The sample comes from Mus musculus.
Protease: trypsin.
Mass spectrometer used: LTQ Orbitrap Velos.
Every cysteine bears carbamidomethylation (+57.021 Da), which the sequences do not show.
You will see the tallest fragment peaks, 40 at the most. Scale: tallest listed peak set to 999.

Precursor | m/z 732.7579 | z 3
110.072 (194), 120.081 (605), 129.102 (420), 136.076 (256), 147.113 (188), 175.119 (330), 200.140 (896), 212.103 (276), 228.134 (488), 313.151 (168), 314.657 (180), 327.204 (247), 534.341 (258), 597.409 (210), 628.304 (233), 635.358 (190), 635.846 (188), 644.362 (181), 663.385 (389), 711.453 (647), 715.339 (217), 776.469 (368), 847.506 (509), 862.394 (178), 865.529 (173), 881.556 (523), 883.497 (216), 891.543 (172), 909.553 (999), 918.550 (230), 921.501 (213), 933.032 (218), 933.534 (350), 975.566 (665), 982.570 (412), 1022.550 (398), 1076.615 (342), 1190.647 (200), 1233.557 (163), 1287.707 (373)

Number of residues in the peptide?
Length: 21 residues.

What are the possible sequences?
1. RLTLLGGPTPNTGAALEFVLR | 0.99

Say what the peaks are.
y1 175.119; y4 534.341; y5 663.385; y6 776.469; y7 847.506; y8 918.550; y9 975.566; y10 1076.615; y11 1190.647; y12 1287.707; y12++ 644.362; b5 597.409; b7 711.453; b9 909.553; y12-H2O++ 635.358; y12-NH3++ 635.846; b9-H2O 891.543; a9 881.556; internal PN 212.103; internal LGG 228.134; internal TPN 313.151; imm. F 120.081

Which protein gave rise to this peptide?
Collagen alpha-3(VI) chain (Col6a3, E9PWQ3), residues 1094 to 1114.

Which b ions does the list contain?
b5, b7 and b9.

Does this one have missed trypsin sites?
After R1; 1 in total.

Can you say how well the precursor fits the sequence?
Theory gives m/z 732.7548; the error is then +4.2 ppm.